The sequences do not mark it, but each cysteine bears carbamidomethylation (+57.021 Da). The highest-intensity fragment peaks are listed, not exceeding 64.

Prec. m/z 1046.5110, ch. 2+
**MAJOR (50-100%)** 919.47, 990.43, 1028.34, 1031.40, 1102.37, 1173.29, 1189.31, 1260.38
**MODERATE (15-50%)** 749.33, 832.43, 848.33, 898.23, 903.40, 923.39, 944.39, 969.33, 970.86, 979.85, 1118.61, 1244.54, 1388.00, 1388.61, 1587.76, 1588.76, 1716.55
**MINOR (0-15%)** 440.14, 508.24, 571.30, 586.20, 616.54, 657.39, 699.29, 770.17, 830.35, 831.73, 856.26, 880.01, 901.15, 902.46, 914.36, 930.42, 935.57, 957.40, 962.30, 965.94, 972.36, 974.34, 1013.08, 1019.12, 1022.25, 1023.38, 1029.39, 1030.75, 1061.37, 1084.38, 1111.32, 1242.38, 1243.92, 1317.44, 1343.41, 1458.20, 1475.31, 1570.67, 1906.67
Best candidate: GKFTAEDVAAAGAAGASLQEID [confident]
Elemental formula: C89H142N24O34
Precursor mass error: -2.2 ppm
Explained intensity: 70%
Bonds covered: 16 of 21
Observed mass: 2091.007 Da
Order not shown by the fragments: G1-K2, F3-A5, E6-D7, S17-L18
Interpreted peaks:
ion	m/z
b7	749.33
b8-H2O	830.35
y8	832.43
b8	848.33
b9-H2O	901.15
b9-NH3	902.46
y9	903.40
b9	919.47
b20^2	923.39
y10-NH3	957.40
a10	962.30
b10-H2O	972.36
y10	974.34
b21^2	979.85
b10	990.43
y11	1031.40
b11	1061.37
y12-H2O	1084.38
y12	1102.37
b12	1118.61
y13	1173.29
b13	1189.31
b14-H2O	1242.38
y14	1244.54
b14	1260.38
b15	1317.44
y15	1343.41
b16	1388.61
y17	1587.76
b18	1588.76
b19	1716.55
y20	1906.67

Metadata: Taxon: Oryza sativa. Recorded for this sample: material: undifferentiated cultured cells; extract: tryptic digest; fraction: IEF fraction 1. Protein cleavage by trypsin. Measured on LTQ Orbitrap. Expect fragment mass errors of up to 0.5 m/z.